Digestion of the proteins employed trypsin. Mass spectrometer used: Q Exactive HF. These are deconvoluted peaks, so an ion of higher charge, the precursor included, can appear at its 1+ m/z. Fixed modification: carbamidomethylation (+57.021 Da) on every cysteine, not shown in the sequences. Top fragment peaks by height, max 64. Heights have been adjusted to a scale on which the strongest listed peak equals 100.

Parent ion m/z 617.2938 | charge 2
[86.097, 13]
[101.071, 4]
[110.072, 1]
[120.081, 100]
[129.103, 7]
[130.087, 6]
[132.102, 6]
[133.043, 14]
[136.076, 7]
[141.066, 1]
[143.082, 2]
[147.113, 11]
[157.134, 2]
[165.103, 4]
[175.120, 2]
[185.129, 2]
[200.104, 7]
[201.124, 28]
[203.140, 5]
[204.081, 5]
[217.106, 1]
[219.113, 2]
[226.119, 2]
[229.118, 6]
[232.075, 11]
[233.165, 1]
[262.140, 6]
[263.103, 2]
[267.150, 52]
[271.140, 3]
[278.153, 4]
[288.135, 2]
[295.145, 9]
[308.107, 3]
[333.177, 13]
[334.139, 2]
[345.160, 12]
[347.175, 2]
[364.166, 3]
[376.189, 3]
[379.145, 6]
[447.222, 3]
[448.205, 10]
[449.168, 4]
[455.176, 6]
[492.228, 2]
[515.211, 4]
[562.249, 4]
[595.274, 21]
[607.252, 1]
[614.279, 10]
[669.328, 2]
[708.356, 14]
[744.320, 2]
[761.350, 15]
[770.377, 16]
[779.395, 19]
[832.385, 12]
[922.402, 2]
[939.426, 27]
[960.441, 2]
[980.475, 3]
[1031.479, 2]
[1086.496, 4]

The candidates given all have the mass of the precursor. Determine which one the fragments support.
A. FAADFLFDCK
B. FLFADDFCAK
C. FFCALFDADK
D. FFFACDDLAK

C
b and y ion matches: 3 for A, 2 for B, 11 for C and 4 for D.

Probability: 90%
Explained peaks: imm. L/I at 86.097; imm. F at 120.081; y1-H2O at 129.103; y1-NH3 at 130.087; imm. C(cam) at 133.043; y1 at 147.113; internal AL-CO at 157.134; internal AL at 185.129; internal CA-CO at 204.081; internal CA at 232.075; y2 at 262.140; internal FD at 263.103; a2 at 267.150; b2 at 295.145; internal FC at 308.107; y3 at 333.177; internal FDA at 334.139; internal CAL at 345.160; internal LFD at 376.189; internal FCA at 379.145; internal ALFD at 447.222; y4 at 448.205; internal FDAD at 449.168; b3 at 455.176; internal FCAL at 492.228; y5 at 595.274; y6 at 708.356; y7 at 779.395; y8-NH3 at 922.402; y8 at 939.426; y9 at 1086.496